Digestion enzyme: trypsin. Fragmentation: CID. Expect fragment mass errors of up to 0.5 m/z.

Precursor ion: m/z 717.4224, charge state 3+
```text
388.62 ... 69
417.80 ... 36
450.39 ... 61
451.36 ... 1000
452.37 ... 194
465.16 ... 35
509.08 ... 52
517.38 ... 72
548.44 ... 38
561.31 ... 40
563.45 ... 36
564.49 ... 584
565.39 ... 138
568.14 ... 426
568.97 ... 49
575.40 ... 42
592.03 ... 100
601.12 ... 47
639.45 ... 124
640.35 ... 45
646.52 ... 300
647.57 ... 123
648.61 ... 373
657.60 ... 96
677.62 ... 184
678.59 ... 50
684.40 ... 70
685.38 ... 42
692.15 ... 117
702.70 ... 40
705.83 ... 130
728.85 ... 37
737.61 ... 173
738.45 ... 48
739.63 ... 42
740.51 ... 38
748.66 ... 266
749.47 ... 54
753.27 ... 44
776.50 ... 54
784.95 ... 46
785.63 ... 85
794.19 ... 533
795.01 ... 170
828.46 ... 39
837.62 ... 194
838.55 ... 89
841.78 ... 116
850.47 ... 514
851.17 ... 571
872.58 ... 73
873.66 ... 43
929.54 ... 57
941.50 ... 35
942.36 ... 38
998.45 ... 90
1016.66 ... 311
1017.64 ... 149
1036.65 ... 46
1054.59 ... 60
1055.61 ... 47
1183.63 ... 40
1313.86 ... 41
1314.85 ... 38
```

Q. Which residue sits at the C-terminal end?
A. Lysine [K].

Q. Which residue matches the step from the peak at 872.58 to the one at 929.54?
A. Difference 56.96, in line with glycine (G) (residue mass 57.02).

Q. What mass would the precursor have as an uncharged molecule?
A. Neutral mass = 3 × (m/z − 1.00728) = 2149.245 Da.

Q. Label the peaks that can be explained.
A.
451.36: y1
564.49: y2
677.62: y3
837.62: y4
568.14: y7++
517.38: b2
646.52: b3
872.58: b5
929.54: b6
1016.66: b7
1313.86: b10
657.60: b10++
737.61: b11++
794.19: b12++
850.47: b13++
548.44: b8-H2O++
592.03: b9-H2O++
648.61: b10-H2O++
841.78: b13-H2O++
452.37: y1 isotope
565.39: y2 isotope
647.57: b3 isotope
678.59: y3 isotope
838.55: y4 isotope
873.66: b5 isotope
1017.64: b7 isotope
1314.85: b10 isotope

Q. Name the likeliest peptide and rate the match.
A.
1. [TMTpro]-VLEPEGSPSLC[Carbamidomethyl]LLK[TMTpro]: very high, 99%

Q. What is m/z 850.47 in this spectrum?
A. For m/z 850.47, the assignment is b13++: the first 13 residues (VLEPEGSPSLCLL), charge 2+.

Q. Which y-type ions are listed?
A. y1, y2, y3, y4 and y7.

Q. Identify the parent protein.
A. Mucosa-associated lymphoid tissue lymphoma translocation protein 1 (MALT1, Q9UDY8), residues 81 to 94.

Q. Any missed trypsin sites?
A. None were missed.